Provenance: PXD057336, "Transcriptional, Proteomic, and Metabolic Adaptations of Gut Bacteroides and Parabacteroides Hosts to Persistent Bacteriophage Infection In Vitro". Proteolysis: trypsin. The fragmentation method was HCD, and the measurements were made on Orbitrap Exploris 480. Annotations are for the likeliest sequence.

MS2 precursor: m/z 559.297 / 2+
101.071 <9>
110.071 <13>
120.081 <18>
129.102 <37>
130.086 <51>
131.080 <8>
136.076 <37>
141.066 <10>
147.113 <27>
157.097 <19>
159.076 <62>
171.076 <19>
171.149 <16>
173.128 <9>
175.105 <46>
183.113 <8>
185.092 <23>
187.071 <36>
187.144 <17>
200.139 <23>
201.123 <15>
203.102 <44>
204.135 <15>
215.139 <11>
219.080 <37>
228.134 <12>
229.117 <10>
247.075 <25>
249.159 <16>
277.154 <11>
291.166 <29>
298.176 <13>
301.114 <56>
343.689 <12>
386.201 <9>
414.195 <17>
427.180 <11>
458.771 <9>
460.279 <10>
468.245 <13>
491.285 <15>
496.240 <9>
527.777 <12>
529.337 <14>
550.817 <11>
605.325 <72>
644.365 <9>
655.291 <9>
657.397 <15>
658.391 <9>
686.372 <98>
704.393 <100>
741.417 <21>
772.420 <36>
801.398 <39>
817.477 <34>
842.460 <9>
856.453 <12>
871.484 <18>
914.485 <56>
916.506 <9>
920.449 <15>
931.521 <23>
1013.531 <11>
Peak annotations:
- 147.113: y1 +K
- 204.135: y2 +G
- 291.166: y3 +S
- 491.285: y5 +SL
- 605.325: y6 +N
- 704.393: y7 +V
- 817.477: y8 +L
- 931.521: y9 +N
- 187.071: b2 +DA
- 301.114: b3 +N
- 414.195: b4 +L
- 129.102: y1-H2O
- 130.086: y1-NH3
- 914.485: y9-NH3
- 496.240: b5-NH3
- 159.076: a2
- 386.201: a4
- 173.128: SL-CO internal
- 183.113: SL-H2O internal
- 200.139: NL-CO internal
- 201.123: SL internal
- 228.134: NL internal
Proposed peptide: DANLVNSLSGK (confidence 99%)
Formula: C46H80N14O18
Calculated monoisotopic mass: 1116.5775 Da
Explained intensity: 47%
Bond coverage: 8 of 10
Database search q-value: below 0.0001
Precursor neutral mass: 1116.579 Da
Residues whose order the peaks leave open: D1-A2, S7-L8